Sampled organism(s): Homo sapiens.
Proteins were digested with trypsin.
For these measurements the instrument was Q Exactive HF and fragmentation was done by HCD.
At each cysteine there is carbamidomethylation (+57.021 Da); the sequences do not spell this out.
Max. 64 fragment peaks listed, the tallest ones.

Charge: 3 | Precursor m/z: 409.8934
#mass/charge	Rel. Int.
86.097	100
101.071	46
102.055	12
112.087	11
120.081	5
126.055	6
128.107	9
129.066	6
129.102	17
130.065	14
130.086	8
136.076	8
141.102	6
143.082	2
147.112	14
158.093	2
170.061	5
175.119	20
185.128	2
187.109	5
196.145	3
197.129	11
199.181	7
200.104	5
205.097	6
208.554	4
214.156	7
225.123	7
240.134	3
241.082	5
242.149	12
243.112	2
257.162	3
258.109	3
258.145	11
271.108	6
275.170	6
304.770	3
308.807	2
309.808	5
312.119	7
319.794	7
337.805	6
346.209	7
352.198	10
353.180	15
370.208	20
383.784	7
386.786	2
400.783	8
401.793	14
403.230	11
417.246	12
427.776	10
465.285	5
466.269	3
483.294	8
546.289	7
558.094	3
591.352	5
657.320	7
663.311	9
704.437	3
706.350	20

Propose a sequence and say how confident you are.
QLQLAQEAAQK
Match confidence: high, 99%

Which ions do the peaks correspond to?
147.112 is y(1) | 275.170 is y(2) | 346.209 is y(3) | 417.246 is y(4) | 546.289 is y(5) | 242.149 is b(2) | 370.208 is b(3) | 483.294 is b(4) | 129.102 is y(1)-H2O | 130.086 is y(1)-NH3 | 257.162 is y(2)-H2O | 258.145 is y(2)-NH3 | 657.320 is y(6)-NH3 | 225.123 is b(2)-NH3 | 352.198 is b(3)-H2O | 353.180 is b(3)-NH3 | 465.285 is b(4)-H2O | 466.269 is b(4)-NH3 | 101.071 is a(1) | 214.156 is a(2) | 143.082 is int AA | 185.128 is int LA | 200.104 is int AQ | 258.109 is int QE | 86.097 is imm L/I | 102.055 is imm E

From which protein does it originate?
Plectin (PLEC, Q15149), residues 2172 to 2182.

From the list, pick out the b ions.
b2, b3 and b4.

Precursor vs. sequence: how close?
Calc. m/z 409.8946, error -2.9 ppm.

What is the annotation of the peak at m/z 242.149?
Peak m/z 242.149 -> b(2): the first 2 residues (QL), charge 1+.